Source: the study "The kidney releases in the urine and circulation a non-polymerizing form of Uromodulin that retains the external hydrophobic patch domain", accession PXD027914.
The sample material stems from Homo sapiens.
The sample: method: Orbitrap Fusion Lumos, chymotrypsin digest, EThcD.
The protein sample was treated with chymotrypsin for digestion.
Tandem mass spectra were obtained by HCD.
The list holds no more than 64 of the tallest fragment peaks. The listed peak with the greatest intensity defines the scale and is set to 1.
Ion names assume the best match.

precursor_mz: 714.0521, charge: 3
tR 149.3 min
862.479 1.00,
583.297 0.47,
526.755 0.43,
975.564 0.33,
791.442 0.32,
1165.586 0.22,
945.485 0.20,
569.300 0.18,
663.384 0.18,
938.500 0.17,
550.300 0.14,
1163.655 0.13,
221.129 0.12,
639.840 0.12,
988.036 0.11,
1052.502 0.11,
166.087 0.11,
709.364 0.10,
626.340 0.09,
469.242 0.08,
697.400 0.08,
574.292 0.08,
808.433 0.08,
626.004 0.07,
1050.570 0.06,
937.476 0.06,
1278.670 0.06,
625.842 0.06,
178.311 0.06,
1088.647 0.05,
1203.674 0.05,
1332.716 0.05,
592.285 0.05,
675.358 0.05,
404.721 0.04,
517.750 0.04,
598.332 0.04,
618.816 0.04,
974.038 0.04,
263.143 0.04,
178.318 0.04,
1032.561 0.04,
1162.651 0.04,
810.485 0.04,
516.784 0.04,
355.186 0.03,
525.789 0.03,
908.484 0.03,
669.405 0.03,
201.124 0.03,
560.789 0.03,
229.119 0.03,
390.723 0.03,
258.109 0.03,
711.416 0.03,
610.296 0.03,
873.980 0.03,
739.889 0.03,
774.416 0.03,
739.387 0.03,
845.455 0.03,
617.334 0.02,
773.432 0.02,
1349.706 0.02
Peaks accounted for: 166.087 is y1, 201.124 is int VE-CO, 229.119 is int VE, 258.109 is b3, 355.186 is b7(2+), 404.721 is b8(2+), 469.242 is b9(2+), 517.750 is b10-H2O(2+), 526.755 is b10(2+), 550.300 is y4, 574.292 is b11-H2O(2+), 583.297 is b11(2+), 592.285 is b6-H2O, 610.296 is b6, 639.840 is b12(2+), 663.384 is y5, 675.358 is b13(2+), 709.364 is b7, 739.387 is b14(2+), 739.889 is b14(2+) isotope, 773.432 is y6-H2O, 774.416 is y6-NH3, 791.442 is y6, 808.433 is b8, 845.455 is y7-NH3, 862.479 is y7, 873.980 is b16(2+), 937.476 is b9, 938.500 is b17(2+), 975.564 is y8, 988.036 is b18(2+), 1052.502 is b10, 1088.647 is y9, 1165.586 is b11, 1203.674 is y10, 1278.670 is b12, 1332.716 is y11, 1349.706 is b13
Sequences that fit:
* AGESKHVVEDLIAQIREVF (0.99)
PTMs: none | Chemical formula: C95H154N26O30 | Calculated mass: 2139.1324 Da | Intensity explained: 75% | Backbone bonds with an ion: 14 of 18 | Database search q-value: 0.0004 | Source protein: Neprilysin (MME, P08473) | Position in protein: 433-451 | Taxon: Homo sapiens | Measured neutral mass: 2139.134 Da